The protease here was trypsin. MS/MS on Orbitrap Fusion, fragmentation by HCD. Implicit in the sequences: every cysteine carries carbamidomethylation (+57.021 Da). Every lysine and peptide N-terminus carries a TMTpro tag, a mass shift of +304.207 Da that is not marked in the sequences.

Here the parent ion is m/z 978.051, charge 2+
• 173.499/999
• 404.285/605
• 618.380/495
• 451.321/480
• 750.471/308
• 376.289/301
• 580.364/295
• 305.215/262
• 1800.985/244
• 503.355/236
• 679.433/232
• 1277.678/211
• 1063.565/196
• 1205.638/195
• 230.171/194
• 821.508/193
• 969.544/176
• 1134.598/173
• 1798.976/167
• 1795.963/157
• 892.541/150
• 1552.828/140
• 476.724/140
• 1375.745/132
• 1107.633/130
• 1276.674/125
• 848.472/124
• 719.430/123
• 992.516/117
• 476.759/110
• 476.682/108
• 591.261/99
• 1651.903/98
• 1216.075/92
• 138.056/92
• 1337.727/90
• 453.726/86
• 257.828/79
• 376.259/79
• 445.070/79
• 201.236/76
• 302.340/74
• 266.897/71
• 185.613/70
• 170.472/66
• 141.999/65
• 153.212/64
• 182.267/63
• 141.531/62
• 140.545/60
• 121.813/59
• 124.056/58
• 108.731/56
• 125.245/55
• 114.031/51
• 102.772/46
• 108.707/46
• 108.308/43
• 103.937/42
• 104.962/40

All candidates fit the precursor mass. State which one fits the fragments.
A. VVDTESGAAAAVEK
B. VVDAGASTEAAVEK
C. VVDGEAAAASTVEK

A = VVDTESGAAAAVEK. Ion matches (b and y): 19 for A, 13 for B and 9 for C.

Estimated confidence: very strong
Labelled peaks: {"305.215": "cleaved tag", "376.289": "a1", "404.285": "b1", "451.321": "y1", "503.355": "b2", "580.364": "y2", "618.380": "b3", "679.433": "y3", "719.430": "b4", "750.471": "y4", "821.508": "y5", "848.472": "b5", "892.541": "y6", "969.544": "prec-NH3^2+", "992.516": "b7", "1063.565": "b8", "1107.633": "y9", "1134.598": "b9", "1205.638": "b10", "1276.674": "b11", "1337.727": "y11", "1375.745": "b12"}